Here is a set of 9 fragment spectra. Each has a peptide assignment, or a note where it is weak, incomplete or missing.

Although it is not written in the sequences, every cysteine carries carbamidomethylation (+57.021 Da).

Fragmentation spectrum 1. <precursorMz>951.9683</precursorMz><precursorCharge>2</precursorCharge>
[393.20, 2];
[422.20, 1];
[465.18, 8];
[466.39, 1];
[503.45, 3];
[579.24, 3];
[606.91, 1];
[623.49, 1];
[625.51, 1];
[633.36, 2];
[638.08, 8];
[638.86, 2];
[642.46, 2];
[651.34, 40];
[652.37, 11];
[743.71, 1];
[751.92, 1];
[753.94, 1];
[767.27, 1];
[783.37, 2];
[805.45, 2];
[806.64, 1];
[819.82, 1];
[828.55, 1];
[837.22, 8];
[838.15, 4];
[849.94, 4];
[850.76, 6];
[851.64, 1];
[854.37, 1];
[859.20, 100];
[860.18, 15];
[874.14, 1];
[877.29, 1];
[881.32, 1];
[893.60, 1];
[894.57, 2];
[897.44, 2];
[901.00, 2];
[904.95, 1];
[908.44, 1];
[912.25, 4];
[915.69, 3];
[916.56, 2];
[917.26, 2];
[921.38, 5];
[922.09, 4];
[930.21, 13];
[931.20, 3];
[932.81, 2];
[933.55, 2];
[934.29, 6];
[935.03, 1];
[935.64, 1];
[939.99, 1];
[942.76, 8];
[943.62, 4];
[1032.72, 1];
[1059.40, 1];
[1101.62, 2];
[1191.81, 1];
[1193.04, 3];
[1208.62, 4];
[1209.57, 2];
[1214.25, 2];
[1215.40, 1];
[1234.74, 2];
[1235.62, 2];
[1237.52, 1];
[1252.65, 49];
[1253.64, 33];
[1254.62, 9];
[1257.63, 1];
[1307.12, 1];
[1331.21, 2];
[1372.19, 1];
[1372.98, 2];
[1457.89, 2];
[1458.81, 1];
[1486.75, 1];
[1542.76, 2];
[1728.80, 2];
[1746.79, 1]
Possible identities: unassigned
Observed mass: 1901.922 Da

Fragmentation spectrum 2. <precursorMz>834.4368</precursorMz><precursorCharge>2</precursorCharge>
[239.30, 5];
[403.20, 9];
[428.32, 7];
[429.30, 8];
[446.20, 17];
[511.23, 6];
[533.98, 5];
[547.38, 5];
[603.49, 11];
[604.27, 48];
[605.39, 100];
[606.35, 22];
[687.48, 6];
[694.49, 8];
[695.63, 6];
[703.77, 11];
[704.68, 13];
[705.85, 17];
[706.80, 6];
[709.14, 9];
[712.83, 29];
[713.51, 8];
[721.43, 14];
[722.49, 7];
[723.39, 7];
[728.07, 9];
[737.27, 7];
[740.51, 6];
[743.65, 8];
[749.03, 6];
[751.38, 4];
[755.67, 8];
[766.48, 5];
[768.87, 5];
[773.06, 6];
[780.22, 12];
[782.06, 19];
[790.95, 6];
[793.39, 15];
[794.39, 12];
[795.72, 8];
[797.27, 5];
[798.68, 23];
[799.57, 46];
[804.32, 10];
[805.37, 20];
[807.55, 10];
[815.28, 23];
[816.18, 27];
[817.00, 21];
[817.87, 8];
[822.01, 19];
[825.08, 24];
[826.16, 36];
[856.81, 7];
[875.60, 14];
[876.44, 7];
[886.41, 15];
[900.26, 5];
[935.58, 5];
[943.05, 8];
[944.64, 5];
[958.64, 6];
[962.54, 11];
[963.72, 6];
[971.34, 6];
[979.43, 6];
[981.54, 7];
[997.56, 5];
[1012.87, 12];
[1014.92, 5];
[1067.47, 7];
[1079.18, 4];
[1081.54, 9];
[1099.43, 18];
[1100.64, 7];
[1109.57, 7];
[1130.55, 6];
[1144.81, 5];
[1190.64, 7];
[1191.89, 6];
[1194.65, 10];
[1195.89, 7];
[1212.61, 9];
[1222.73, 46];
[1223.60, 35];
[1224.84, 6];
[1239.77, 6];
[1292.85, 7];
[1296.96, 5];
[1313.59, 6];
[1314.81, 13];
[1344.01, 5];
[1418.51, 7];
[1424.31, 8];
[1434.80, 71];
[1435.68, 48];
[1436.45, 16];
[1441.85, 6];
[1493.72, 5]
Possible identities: no peptide assigned
Observed mass: 1666.859 Da

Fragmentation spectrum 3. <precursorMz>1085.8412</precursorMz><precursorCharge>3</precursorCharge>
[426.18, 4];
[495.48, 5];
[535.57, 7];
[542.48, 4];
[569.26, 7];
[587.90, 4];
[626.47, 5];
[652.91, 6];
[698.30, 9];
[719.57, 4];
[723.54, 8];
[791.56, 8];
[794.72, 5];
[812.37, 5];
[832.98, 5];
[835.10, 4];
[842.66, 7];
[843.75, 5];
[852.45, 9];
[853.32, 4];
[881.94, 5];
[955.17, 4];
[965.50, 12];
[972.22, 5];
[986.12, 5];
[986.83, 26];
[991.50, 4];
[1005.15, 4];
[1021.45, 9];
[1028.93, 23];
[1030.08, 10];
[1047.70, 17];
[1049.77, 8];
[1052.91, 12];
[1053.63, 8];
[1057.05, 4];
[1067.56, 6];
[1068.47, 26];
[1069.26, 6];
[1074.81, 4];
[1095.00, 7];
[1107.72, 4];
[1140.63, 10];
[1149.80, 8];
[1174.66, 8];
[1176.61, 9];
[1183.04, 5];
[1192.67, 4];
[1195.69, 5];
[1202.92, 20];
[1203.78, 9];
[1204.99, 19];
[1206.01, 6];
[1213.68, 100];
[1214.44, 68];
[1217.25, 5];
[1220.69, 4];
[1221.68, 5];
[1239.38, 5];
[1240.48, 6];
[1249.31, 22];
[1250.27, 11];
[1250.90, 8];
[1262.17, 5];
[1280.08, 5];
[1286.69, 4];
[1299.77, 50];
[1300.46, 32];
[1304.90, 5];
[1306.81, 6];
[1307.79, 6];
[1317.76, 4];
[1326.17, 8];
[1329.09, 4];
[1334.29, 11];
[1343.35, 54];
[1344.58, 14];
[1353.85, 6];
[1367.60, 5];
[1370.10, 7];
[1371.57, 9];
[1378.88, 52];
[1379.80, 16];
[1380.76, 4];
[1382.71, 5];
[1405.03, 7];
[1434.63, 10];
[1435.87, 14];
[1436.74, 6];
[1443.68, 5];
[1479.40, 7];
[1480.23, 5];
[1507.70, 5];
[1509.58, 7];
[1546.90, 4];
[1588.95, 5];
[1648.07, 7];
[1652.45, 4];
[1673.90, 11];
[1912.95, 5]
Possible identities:
  VAEAEASTAPAAEEASTTAATEETKTAEEPAAK + a sodium ion in place of a proton (+21.982 Da) (site open), probability 0.40
Observed mass: 3254.502 Da
Peak annotations:
698.30  y7-NH3
812.37  b9-H2O
1052.91  y32³⁺
1174.66  y11
1204.99  y24-H2O²⁺ or y24-NH3²⁺
1213.68  y24²⁺
1249.31  y25²⁺
1286.69  y12-NH3
1299.77  y26²⁺
1306.81  b27²⁺
1334.29  y27-H2O²⁺
1343.35  y27²⁺
1371.57  b28²⁺
1378.88  y28²⁺
1434.63  y29-NH3²⁺ or y29-H2O²⁺
1435.87  b29²⁺
1507.70  b16

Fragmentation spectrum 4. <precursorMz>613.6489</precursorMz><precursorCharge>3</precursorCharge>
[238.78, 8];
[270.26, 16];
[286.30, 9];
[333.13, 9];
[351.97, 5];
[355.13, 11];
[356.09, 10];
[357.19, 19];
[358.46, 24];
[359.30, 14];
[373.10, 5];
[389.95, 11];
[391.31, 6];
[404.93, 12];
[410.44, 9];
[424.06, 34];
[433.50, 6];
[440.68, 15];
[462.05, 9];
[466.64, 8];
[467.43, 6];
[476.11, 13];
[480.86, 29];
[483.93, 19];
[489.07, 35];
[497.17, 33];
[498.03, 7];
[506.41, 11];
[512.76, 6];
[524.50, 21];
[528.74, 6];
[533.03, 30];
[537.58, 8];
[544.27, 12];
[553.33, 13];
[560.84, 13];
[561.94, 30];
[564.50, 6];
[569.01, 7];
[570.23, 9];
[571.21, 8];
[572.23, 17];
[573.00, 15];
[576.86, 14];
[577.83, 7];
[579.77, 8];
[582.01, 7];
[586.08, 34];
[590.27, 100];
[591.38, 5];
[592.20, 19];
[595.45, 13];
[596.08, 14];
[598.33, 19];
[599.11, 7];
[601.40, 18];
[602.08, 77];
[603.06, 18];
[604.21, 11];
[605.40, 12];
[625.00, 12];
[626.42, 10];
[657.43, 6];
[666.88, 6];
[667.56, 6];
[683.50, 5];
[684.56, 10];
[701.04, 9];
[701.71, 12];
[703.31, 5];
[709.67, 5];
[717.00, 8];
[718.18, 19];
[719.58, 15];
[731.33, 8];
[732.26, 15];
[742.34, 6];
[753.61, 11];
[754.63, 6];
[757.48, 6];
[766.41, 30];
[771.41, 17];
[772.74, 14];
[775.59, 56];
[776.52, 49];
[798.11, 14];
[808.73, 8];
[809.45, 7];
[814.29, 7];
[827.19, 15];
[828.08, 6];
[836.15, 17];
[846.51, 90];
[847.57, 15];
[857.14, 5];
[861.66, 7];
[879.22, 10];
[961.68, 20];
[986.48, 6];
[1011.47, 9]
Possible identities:
  APQ[Deamidated]YHAPINAGQTVGWK, probability 0.95
Calculated monoisotopic mass: 1837.9111 Da
Observed mass: 1837.925 Da
Order not shown by the fragments: A1-P2, Y4-H5, G11-Q12, T13-G15, W16-K17
Peak annotations:
270.26  a3
333.13  y2
424.06  y8²⁺
480.86  y9²⁺
489.07  y4 or b9-NH3²⁺
497.17  b9²⁺
533.03  b10²⁺
537.58  y10²⁺
586.08  y11²⁺
590.27  y5
591.38  y5 isotope
598.33  b5
757.48  y7-H2O
766.41  b7
771.41  y14²⁺
775.59  y7
836.15  y15²⁺
846.51  y8
847.57  y8 isotope

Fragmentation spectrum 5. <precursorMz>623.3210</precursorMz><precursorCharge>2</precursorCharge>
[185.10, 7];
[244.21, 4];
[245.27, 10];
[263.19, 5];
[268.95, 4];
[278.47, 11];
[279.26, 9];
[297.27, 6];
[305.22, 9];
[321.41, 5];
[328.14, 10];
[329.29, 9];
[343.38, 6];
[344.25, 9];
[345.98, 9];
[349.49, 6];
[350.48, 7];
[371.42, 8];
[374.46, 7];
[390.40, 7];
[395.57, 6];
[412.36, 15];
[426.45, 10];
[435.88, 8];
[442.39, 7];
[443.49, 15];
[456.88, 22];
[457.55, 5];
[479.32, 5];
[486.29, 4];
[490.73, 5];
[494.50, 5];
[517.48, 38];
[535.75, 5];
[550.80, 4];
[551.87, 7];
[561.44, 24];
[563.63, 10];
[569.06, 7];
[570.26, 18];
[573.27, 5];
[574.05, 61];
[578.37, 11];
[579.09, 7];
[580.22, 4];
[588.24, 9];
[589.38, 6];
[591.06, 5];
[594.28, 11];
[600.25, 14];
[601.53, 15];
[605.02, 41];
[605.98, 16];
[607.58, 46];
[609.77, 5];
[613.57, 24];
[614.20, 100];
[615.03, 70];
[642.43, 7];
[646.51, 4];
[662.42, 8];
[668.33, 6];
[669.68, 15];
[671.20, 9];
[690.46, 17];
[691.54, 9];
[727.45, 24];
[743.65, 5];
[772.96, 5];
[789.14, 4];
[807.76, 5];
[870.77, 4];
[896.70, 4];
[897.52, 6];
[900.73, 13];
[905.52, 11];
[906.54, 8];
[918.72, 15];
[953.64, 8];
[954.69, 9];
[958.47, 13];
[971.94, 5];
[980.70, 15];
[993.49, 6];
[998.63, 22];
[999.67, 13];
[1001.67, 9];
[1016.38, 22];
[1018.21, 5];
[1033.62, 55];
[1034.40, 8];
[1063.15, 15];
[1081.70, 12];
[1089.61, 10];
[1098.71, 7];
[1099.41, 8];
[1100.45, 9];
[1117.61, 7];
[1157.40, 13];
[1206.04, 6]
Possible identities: no peptide assigned
Observed mass: 1244.627 Da

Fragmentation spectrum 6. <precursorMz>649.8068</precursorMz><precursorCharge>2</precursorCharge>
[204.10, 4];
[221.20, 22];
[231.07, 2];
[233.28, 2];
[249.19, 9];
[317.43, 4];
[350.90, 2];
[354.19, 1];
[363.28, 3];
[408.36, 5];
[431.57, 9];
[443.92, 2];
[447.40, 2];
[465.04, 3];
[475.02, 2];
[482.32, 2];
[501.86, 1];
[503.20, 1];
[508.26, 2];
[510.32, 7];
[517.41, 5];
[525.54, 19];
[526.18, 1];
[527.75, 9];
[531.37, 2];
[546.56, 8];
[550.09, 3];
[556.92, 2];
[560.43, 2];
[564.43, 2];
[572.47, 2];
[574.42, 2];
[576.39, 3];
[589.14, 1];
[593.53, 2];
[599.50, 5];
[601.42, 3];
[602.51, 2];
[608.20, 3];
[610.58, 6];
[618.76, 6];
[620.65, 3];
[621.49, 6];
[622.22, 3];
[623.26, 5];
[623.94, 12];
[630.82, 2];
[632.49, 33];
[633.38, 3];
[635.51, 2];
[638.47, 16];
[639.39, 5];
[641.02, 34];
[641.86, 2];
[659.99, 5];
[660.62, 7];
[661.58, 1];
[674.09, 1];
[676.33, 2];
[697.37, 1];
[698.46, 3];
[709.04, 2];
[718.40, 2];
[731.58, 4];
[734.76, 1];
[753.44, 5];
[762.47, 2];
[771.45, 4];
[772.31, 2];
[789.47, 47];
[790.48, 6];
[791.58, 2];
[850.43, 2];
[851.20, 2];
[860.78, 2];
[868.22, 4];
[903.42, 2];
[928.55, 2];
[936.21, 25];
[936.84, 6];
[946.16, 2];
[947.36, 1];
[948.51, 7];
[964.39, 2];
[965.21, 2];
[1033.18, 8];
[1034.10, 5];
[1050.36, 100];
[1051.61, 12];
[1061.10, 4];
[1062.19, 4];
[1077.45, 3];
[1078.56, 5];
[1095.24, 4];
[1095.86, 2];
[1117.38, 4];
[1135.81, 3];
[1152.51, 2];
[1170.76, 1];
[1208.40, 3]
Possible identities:
  TFNFQ[Deamidated]NDNLGK, probability 0.95
Calculated monoisotopic mass: 1297.5939 Da
Observed mass: 1297.599 Da
Order not shown by the fragments: T1-F2, Q5-N6, G10-K11
Peak annotations:
204.10  y2
221.20  a2
249.19  b2
317.43  y3
363.28  b3
431.57  y4
482.32  a4
510.32  b4
546.56  y5
621.49  b5-H2O
641.02  precursor-H2O²⁺
753.44  b6
771.45  y7-H2O
772.31  y7-H2O isotope
789.47  y7
790.48  y7 isotope
936.21  y8
1050.36  y9
1077.45  b9-H2O
1078.56  b9-NH3

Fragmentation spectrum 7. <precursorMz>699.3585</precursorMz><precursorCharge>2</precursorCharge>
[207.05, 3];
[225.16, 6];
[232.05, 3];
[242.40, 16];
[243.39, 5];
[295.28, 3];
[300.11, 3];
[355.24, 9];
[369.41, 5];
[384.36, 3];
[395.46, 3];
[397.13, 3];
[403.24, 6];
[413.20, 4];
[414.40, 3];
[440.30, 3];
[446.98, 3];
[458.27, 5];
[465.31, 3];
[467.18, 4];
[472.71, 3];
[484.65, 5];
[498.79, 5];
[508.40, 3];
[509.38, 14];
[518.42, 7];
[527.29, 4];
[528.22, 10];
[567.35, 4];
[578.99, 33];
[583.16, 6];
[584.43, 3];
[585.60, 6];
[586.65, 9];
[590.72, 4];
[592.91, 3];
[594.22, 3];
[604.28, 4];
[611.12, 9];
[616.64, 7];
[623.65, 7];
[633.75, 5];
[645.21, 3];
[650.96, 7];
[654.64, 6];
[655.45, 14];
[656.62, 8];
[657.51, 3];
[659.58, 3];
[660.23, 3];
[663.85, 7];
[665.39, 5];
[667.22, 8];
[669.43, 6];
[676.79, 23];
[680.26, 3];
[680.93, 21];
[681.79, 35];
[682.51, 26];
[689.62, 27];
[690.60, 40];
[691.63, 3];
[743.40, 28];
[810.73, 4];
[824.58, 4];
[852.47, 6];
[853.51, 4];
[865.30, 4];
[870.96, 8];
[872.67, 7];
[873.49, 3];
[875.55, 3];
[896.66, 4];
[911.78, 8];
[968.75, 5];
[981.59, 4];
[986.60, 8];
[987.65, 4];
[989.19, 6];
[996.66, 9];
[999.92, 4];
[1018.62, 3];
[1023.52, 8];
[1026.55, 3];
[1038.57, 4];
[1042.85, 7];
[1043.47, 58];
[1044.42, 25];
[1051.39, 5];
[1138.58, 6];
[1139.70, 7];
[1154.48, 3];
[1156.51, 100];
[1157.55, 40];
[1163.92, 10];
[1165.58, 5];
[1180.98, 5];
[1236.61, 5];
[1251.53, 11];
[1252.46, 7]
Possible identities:
  LQLGNQ[Deamidated]SQFYAK, probability 0.60
  LQLGN[Deamidated]QSQFYAK, probability 0.35
Observed mass: 1396.702 Da
Peak annotations (first sequence):
225.16  b2-NH3
242.40  b2
355.24  b3
384.36  a4
508.40  b5-H2O
509.38  b5-NH3
528.22  y4
578.99  y10²⁺
655.45  b6
656.62  b6 isotope
690.60  precursor-H2O²⁺
743.40  y6
852.47  b8-H2O
986.60  y8
987.65  y8 isotope
1043.47  y9
1044.42  y9 isotope
1138.58  y10-H2O
1156.51  y10
1157.55  y10 isotope
1251.53  b11
1252.46  b11 isotope

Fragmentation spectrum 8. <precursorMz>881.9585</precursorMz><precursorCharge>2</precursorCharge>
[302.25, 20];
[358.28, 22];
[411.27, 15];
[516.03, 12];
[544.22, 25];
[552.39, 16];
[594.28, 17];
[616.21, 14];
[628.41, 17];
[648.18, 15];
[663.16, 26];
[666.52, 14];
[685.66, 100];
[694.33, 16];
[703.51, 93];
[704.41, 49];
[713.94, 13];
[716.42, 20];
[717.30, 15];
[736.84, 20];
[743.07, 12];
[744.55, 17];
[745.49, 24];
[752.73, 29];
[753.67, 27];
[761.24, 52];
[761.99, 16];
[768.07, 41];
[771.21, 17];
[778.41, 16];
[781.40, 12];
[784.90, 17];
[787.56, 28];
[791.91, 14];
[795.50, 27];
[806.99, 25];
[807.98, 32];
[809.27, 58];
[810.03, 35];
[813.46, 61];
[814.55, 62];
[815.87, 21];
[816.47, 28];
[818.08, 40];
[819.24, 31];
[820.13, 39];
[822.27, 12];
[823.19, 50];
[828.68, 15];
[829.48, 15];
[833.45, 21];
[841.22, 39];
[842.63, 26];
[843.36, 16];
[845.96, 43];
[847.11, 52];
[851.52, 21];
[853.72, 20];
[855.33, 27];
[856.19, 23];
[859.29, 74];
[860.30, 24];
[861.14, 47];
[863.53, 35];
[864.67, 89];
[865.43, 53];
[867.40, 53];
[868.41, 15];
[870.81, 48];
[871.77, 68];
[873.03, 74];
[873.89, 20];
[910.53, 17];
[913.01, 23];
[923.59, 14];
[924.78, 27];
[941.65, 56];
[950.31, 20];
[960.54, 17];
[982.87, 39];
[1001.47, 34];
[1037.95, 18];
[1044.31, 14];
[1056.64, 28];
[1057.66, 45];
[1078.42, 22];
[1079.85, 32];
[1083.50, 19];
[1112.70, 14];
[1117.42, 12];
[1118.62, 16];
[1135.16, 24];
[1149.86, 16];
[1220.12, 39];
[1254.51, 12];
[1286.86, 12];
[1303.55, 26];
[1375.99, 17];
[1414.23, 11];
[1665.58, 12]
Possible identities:
  IQ[Deamidated]DWYDKKGPAAIQ[Deamidated]K, probability 0.95
Calculated monoisotopic mass: 1761.8938 Da
Observed mass: 1761.902 Da
Order not shown by the fragments: I1-Q2, P10-A11, A12-K15
Peak annotations:
358.28  b3
544.22  b4
628.41  y6
685.66  y7
703.51  y12²⁺
761.24  y13²⁺
813.46  y8
822.27  b6
873.03  precursor-H2O²⁺
941.65  y9
950.31  b7
1056.64  y10
1078.42  b8
1118.62  b9-NH3
1303.55  b11

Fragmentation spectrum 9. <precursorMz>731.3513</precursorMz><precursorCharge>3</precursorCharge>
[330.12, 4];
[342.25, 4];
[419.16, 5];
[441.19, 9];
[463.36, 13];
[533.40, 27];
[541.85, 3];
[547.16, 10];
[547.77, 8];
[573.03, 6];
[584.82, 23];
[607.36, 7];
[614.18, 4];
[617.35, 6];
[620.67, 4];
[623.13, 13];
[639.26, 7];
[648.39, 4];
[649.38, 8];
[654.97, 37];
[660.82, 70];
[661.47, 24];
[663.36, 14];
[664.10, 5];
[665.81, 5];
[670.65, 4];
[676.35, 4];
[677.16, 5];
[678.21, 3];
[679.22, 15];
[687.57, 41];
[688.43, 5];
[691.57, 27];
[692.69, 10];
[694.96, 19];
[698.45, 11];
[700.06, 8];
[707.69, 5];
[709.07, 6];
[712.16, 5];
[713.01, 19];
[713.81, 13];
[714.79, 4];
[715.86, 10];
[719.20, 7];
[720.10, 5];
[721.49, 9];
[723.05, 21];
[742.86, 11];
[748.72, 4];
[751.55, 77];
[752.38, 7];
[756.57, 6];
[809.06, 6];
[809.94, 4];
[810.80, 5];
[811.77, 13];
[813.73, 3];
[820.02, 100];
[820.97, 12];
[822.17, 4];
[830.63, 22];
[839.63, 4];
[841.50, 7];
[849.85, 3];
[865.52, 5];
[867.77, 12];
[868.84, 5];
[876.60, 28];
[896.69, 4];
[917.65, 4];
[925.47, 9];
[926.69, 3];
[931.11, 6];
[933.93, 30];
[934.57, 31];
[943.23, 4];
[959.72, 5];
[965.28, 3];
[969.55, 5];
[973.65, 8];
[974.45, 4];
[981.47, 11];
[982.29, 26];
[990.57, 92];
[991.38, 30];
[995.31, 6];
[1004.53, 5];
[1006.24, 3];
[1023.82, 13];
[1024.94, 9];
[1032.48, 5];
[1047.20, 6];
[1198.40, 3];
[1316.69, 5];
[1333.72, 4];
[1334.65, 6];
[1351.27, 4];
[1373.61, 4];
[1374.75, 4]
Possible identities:
  VIIDLHGAPGSQNGYDNSGQK + a sodium ion in place of a proton (+21.982 Da) (site open), probability 0.90
Observed mass: 2191.032 Da
Peak annotations:
463.36  b4
533.40  y5
541.85  b11²⁺
623.13  y18³⁺
648.39  y6
660.82  y19³⁺
676.35  y13²⁺
691.57  b14²⁺
698.45  y20³⁺
809.06  y16²⁺
830.63  b16²⁺
841.50  b8
865.52  y17²⁺
931.11  b18²⁺
933.93  y18²⁺
959.72  b19²⁺
982.29  y9 or y19-NH3²⁺
990.57  y19²⁺
1023.82  b20²⁺
1047.20  y20²⁺

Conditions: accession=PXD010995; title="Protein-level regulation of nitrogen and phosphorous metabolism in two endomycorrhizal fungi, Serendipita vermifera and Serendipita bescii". The sample under study is from Serendipita vermifera MAFF 305830. Fungal material lysed in SDS buffer, proteins TCA-precipitated, denatured, reduced and trypsin-digested; peptides analysed by two-dimensional LC-MS/MS on an LTQ Orbitrap. Proteolysis was carried out with trypsin. Fragment masses are of low resolution, good to about 0.5 m/z.